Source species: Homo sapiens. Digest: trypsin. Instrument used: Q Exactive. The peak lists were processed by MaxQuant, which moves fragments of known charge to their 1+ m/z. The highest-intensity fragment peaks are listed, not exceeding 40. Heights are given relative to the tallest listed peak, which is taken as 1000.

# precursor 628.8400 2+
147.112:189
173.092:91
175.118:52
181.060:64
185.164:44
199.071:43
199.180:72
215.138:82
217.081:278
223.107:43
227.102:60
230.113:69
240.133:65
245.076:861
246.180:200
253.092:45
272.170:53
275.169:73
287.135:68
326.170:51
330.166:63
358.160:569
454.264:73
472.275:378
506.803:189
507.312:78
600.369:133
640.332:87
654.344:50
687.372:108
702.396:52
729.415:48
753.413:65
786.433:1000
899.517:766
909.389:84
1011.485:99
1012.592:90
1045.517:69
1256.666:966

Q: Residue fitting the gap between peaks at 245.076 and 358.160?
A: The residue matching the gap of 113.084 is leucine or isoleucine (L/I), residue mass 113.084.

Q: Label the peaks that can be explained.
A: y1 +K = 147.112, y2 +V = 246.180, y4 +PE = 472.275, y5 +K = 600.369, y6 +E = 729.415, y7 +G = 786.433, y8 +L = 899.517, y9 +L = 1012.592, y9++ = 506.803, b2 +DE = 245.076, b3 +L = 358.160, y4-H2O = 454.264, a2 = 217.081, a3 = 330.166, prec = 1256.666, int(PE) = 227.102, int(PEV) = 326.170

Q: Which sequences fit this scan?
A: DELLGEKPEVK (confidence 99%)

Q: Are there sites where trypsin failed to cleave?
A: Count: 0.